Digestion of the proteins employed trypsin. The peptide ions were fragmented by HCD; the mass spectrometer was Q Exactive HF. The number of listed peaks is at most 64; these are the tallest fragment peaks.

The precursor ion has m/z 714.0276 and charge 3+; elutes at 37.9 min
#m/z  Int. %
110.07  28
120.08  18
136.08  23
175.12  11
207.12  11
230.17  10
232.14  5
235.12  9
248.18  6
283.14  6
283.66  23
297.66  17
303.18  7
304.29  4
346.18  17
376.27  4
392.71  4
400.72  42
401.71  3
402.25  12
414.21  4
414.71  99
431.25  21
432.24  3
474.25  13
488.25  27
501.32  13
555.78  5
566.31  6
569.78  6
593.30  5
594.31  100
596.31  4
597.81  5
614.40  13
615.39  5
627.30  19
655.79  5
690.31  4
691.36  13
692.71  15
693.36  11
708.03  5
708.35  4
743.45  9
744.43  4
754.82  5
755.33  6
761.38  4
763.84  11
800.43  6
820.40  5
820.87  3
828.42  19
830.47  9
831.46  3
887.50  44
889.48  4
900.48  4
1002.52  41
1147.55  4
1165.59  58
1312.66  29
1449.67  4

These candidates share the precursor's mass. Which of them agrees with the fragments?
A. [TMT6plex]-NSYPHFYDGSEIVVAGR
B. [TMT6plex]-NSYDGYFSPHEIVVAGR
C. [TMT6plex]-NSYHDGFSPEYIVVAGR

Pick A, [TMT6plex]-NSYPHFYDGSEIVVAGR.

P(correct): 0.99
Fragment matches: 110.07: immonium H; 120.08: immonium F; 136.08: immonium Y; 175.12: y1; 207.12: int. PH-28; 230.17: tag ion; 232.14: y2; 235.12: int. PH; 303.18: y3; 402.25: y4; 414.71: b5^2; 431.25: b2; 488.25: b6^2; 501.32: y5; 566.31: a3; 569.78: b7^2; 594.31: b3; 614.40: y6; 627.30: b8^2; 690.31: b10-18^2; 691.36: b4; 708.03: prec-18^3; 708.35: prec-17^3; 743.45: y7; 755.33: b11-17^2; 763.84: b11^2; 800.43: a5; 828.42: b5; 830.47: y8; 887.50: y9; 1002.52: y10; 1165.59: y11; 1312.66: y12